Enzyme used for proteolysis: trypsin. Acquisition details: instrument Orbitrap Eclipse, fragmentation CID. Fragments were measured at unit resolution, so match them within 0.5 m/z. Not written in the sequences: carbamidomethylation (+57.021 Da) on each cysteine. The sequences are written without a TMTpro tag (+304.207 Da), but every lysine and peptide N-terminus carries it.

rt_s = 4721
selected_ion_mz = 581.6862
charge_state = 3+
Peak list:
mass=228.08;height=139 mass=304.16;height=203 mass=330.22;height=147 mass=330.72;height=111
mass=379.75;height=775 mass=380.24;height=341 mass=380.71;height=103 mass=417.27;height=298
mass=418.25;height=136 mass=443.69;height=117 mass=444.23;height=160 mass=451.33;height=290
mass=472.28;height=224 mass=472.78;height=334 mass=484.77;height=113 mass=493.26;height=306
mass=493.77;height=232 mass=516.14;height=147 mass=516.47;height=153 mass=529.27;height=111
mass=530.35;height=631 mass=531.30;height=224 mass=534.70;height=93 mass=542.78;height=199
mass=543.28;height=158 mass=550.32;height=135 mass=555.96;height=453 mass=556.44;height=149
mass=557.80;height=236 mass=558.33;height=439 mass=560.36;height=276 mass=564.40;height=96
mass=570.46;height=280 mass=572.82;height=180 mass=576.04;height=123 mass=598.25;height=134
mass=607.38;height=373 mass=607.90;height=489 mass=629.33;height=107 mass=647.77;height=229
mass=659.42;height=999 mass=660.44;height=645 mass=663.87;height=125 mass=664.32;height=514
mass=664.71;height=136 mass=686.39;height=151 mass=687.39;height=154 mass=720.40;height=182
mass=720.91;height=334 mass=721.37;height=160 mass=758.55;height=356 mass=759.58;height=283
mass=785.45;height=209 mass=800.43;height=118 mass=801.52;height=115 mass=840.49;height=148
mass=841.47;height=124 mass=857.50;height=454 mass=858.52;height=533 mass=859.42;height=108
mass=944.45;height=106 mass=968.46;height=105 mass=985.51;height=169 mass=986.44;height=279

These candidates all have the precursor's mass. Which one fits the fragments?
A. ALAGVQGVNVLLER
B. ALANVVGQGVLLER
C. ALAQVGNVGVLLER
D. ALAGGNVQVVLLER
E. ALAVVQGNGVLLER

E, peptide ALAVVQGNGVLLER.

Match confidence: 0.99
Fragment assignments: 304.16 is y2 | 417.27 is y3 | 472.78 is b7²⁺ | 493.26 is y9²⁺ | 529.27 is b8²⁺ | 530.35 is y4 | 531.30 is y4 iso1 | 542.78 is y10²⁺ | 558.33 is b9²⁺ | 560.36 is b3 | 576.04 is parent-H2O³⁺ | 607.38 is b10²⁺ | 629.33 is y5 | 659.42 is b4 | 664.32 is b11²⁺ | 686.39 is y6 | 720.91 is b12²⁺ | 758.55 is b5 | 785.45 is b13²⁺ | 800.43 is y7 | 840.49 is y8-NH3 | 857.50 is y8 | 985.51 is y9